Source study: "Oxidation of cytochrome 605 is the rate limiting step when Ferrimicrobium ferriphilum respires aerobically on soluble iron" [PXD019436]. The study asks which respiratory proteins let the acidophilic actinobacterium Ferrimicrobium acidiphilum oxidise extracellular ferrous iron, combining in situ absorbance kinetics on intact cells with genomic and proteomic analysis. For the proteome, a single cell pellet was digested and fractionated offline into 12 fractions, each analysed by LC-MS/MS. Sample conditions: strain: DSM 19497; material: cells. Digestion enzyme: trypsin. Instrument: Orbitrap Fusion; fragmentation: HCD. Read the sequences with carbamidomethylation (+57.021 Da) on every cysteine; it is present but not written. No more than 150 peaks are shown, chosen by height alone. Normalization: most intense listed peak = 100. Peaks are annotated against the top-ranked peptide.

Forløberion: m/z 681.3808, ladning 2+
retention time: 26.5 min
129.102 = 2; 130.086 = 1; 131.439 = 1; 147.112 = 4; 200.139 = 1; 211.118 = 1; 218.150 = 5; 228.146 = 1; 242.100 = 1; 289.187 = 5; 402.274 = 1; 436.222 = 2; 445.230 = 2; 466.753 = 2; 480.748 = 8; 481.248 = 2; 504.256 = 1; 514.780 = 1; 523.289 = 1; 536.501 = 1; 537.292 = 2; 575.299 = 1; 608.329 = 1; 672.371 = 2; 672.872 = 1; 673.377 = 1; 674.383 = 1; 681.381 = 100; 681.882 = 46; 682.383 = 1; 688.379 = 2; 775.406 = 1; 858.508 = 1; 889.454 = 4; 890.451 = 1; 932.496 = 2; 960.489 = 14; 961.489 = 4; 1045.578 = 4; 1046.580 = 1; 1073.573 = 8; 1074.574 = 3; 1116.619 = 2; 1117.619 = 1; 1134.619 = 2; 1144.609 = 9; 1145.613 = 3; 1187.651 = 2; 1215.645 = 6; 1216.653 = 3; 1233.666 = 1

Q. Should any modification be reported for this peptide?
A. No modifications to list.

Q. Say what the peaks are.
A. 681.381 parent++, 681.882 parent++ M+1, 960.489 b9, 1144.609 b11, 480.748 b9++, 1073.573 b10, 1215.645 b12, 289.187 y3, 218.150 y2, 961.489 b9 M+1, 147.112 y1, 889.454 b8, 1045.578 a10, 1145.613 b11 M+1, 1216.653 b12 M+1, 1074.574 b10 M+1, 537.292 b10++, 129.102 y1-H2O, 481.248 b9++ M+1, 1116.619 y11-H2O, 445.230 b8++, 1187.651 a12, 932.496 a9, 688.379 b6, 672.371 parent-H2O++, 436.222 b8-H2O++, 1134.619 y11, 858.508 y9, 775.406 b7, 1117.619 y11-H2O M+1, 402.274 y4, 1046.580 a10 M+1, 130.086 y1-NH3, 674.383 y7, 890.451 b8 M+1, 672.872 parent-H2O++ M+1, 673.377 parent-H2O++ M+2, 682.383 parent++ M+2, 575.299 b5, 228.146 b2, 504.256 b4, 211.118 b2-NH3, 608.329 b12++, 200.139 y2-H2O

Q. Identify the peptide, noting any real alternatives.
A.
#1 ARFEALSNAIAAK: 0.99

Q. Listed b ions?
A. b2, b4, b5, b6, b7, b8, b9, b10, b11 and b12.

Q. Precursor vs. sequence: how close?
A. By calculation the m/z is 681.3804, which means an error of +0.5 ppm.

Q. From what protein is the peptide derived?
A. Mycothiol S-conjugate amidase (mca1, A0A0D8FYB5), residues 183 to 195.